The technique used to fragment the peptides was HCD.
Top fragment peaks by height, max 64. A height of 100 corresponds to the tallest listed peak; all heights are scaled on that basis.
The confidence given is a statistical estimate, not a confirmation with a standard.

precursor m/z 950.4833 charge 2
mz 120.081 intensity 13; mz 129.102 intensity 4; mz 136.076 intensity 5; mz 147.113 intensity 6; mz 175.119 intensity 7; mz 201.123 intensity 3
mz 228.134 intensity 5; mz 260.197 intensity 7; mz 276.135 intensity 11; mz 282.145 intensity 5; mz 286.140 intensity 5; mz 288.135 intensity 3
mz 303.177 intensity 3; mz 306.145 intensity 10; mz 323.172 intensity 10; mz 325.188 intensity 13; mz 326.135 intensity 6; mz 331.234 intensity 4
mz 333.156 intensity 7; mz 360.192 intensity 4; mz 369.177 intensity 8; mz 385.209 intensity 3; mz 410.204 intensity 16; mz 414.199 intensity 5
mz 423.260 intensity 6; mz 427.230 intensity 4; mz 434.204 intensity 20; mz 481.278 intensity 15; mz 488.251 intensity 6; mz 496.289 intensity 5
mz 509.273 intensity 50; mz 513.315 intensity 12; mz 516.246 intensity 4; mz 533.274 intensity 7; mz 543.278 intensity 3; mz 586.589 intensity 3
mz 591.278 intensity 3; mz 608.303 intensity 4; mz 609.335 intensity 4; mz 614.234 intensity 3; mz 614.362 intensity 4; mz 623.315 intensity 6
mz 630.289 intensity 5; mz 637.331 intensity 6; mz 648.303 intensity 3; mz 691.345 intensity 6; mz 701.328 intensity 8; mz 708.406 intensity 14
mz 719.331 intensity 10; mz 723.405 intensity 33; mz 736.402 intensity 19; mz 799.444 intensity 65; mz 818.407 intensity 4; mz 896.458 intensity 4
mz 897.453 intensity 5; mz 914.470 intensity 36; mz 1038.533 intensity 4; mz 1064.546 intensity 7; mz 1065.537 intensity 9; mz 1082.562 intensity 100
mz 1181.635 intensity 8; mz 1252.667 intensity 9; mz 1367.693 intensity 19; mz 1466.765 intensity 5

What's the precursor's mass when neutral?
The neutral mass is 1898.952 Da, from (m/z − 1.00728) × 2.

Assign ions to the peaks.
120.081,imm F
175.119,y1
228.134,int QV
276.135,int FQ
286.140,int VDA
288.135,b3-H2O
303.177,y2
306.145,b3
333.156,int GFQ
385.209,int VDAV
414.199,int QVDA
434.204,b4
496.289,y4-NH3
513.315,y4
516.246,b5-NH3
533.274,b5
614.362,y5
630.289,b6-H2O
648.303,b6
691.345,a7
701.328,b7-H2O
719.331,b7
799.444,y7
818.407,b8
896.458,y8-H2O
897.453,b9-H2O
914.470,y8
1064.546,y10-H2O
1065.537,y10-NH3
1082.562,y10
1181.635,y11
1252.667,y12
1367.693,y13
1466.765,y14

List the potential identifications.
TGFQVDAVPAN[+0.9840]GQTPIQR
Estimated confidence: near certain

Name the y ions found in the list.
y1, y2, y4, y5, y7, y8, y10, y11, y12, y13 and y14.